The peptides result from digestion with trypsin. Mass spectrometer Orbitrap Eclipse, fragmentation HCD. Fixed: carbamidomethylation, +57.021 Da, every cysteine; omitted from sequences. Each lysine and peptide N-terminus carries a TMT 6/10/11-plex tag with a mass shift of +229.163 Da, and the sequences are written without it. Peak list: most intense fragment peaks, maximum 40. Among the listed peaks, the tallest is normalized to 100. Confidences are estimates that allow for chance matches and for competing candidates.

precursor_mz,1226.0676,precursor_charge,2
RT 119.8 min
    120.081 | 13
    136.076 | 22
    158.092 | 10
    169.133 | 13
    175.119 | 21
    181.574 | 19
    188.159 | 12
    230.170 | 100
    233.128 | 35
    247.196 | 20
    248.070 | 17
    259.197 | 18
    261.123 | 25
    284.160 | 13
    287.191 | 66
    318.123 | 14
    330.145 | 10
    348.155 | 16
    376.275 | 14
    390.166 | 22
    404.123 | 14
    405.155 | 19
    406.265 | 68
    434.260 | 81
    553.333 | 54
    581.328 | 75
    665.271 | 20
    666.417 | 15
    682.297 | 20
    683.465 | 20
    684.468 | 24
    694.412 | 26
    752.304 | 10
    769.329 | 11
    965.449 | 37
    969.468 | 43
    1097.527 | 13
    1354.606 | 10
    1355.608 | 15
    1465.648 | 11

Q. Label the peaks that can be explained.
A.
120.081  imm(F)
136.076  imm(Y)
158.092  y1-NH3
175.119  y1
230.170  tag ion
233.128  int. PY-CO
248.070  int. SC
259.197  a1
261.123  int. PY
284.160  int. PVS
287.191  b1
318.123  y2-NH3
330.145  int. SPY-H2O
348.155  int. SPY
390.166  int. PYE
404.123  int. CDQ
405.155  y3-NH3
406.265  a2
434.260  b2
553.333  a3
581.328  b3
665.271  y5-NH3
666.417  a4
682.297  y5
694.412  b4
752.304  y6-NH3
769.329  y6
965.449  y8
969.468  b6
1097.527  b7
1354.606  y11
1355.608  y11 iso1
1465.648  y12-NH3

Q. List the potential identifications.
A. GFFICDQPYEPVSPYSCR
Certainty: very high